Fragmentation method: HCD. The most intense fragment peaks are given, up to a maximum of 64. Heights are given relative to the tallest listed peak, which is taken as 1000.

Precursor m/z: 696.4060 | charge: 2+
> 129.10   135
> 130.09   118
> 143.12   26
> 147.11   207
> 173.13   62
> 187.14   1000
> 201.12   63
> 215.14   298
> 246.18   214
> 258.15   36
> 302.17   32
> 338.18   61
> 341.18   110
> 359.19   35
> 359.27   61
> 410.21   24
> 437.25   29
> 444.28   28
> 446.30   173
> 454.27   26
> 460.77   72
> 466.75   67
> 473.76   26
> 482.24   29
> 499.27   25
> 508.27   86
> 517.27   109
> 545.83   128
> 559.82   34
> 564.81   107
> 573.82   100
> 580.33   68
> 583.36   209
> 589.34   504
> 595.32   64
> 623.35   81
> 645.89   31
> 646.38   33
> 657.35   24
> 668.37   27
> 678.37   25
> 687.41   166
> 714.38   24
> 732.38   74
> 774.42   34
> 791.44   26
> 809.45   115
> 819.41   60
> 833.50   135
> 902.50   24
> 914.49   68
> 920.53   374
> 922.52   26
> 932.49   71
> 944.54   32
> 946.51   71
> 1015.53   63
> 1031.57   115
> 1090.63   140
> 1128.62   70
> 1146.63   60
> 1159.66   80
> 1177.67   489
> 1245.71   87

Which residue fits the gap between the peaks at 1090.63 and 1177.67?
Delta = 87.04; match: serine (S) (residue mass 87.03).

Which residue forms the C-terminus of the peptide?
That is lysine (K).

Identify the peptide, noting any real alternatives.
TLSGLSHLHSLVK
Confidence: 99%

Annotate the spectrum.
129.10 → y_1-H2O+
130.09 → y_1-NH3+
147.11 → y_1+
173.13 → internal LS-CO
187.14 → a_2+
201.12 → internal LS
215.14 → b_2+
246.18 → y_2+
258.15 → internal LSG
302.17 → b_3+
338.18 → internal LSH
341.18 → b_4-H2O+
359.19 → b_4+
359.27 → y_3+
437.25 → internal HSLV
446.30 → y_4+
454.27 → b_5-H2O+
460.77 → y_8++
473.76 → b_9++
508.27 → b_10-H2O++
517.27 → b_10++
545.83 → y_10++
564.81 → b_11-H2O++
573.82 → b_11++
580.33 → y_11-H2O++
583.36 → y_5+
589.34 → y_11++
623.35 → b_12++
645.89 → y_12++
678.37 → b_7-H2O+
687.41 → precursor-H2O++
791.44 → b_8-H2O+
809.45 → b_8+
833.50 → y_7+
920.53 → y_8+
946.51 → b_9+
1015.53 → b_10-H2O+
1090.63 → y_10+
1128.62 → b_11-H2O+
1146.63 → b_11+
1159.66 → y_11-H2O+
1177.67 → y_11+
1245.71 → b_12+